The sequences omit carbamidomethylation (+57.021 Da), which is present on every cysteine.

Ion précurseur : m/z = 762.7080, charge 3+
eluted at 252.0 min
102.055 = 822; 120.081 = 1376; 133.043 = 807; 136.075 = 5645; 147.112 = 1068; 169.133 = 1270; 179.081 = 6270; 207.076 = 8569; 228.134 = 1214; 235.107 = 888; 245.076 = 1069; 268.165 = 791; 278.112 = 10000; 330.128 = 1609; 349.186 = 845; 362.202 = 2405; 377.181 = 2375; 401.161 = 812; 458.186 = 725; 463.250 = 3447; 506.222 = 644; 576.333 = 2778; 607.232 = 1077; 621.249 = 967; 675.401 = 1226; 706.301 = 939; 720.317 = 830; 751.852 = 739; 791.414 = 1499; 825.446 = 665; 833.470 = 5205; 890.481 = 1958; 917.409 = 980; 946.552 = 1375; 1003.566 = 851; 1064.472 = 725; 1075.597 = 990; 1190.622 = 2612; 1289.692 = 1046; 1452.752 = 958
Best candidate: (+43.01)-YAVDDVQYVDEIASVLTSQK
Match confidence: 99%
Molecular formula: C100H156N24O37
Monoisotopic mass: 2285.1063 Da
Error: -1.8 ppm
Intensity explained: 81%
Backbone bonds with an ion: 16 of 19
Species: Homo sapiens
Identified fragments:
102.055 = 822 immonium E; 120.081 = 1376 unknown; 133.043 = 807 unknown; 136.075 = 5645 immonium Y; 147.112 = 1068 y(1); 169.133 = 1270 unknown; 179.081 = 6270 a(1); 207.076 = 8569 b(1); 228.134 = 1214 int VQ; 235.107 = 888 unknown; 245.076 = 1069 int DE; 268.165 = 791 unknown; 278.112 = 10000 b(2); 330.128 = 1609 int VDD; 349.186 = 845 a(3); 362.202 = 2405 y(3); 377.181 = 2375 b(3); 401.161 = 812 unknown; 458.186 = 725 int DDVQ; 463.250 = 3447 y(4); 506.222 = 644 int DVQY; 576.333 = 2778 y(5); 607.232 = 1077 b(5); 621.249 = 967 unknown; 675.401 = 1226 y(6); 706.301 = 939 b(6); 720.317 = 830 unknown; 751.852 = 739 unknown; 791.414 = 1499 unknown; 825.446 = 665 unknown; 833.470 = 5205 y(8); 890.481 = 1958 unknown; 917.409 = 980 unknown; 946.552 = 1375 y(9); 1003.566 = 851 unknown; 1064.472 = 725 unknown; 1075.597 = 990 y(10); 1190.622 = 2612 y(11); 1289.692 = 1046 y(12); 1452.752 = 958 y(13)

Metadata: The specimen is from Homo sapiens. The sample: material: cell line; strain: 59M. The protease used was trypsin. Fragmentation used: HCD.